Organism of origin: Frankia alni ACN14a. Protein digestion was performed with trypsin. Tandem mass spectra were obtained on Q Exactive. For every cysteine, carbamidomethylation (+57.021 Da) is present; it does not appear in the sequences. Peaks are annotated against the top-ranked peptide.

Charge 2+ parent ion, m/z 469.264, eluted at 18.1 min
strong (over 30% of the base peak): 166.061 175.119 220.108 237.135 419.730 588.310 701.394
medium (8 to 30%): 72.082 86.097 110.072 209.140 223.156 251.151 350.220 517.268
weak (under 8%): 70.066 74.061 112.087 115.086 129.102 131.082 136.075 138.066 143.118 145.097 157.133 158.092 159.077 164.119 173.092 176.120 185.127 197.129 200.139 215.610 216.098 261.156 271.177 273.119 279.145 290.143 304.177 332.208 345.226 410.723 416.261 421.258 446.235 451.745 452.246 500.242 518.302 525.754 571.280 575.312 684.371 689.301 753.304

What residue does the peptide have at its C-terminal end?
It is arginine (R).

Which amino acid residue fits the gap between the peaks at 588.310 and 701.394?
Observed 113.084, residue mass 113.084, matched to leucine or isoleucine (L/I).

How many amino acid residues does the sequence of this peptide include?
9 residues.

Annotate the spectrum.
175.119 = y1 +R; 290.143 = y2 +D; 446.235 = y4 +GV; 517.268 = y5 +A; 588.310 = y6 +A; 701.394 = y7 +L; 419.730 = y8++ +H; 237.135 = b2 +VH; 350.220 = b3 +L; 421.258 = b4 +A; 158.092 = y1-NH3; 273.119 = y2-NH3; 500.242 = y5-NH3; 571.280 = y6-NH3; 684.371 = y7-NH3; 410.723 = y8-H2O++; 332.208 = b3-H2O; 209.140 = a2; 157.133 = internal LA-CO; 185.127 = internal LA; 223.156 = internal HL-CO; 251.151 = internal HL; 72.082 = immonium V; 86.097 = immonium L/I; 110.072 = immonium H; 112.087 = immonium R-NH3

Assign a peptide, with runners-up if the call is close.
* VHLAAGVDR, probability 99%

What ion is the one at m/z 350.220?
m/z 350.220, ion b3, the first 3 residues (VHL), charge 1+.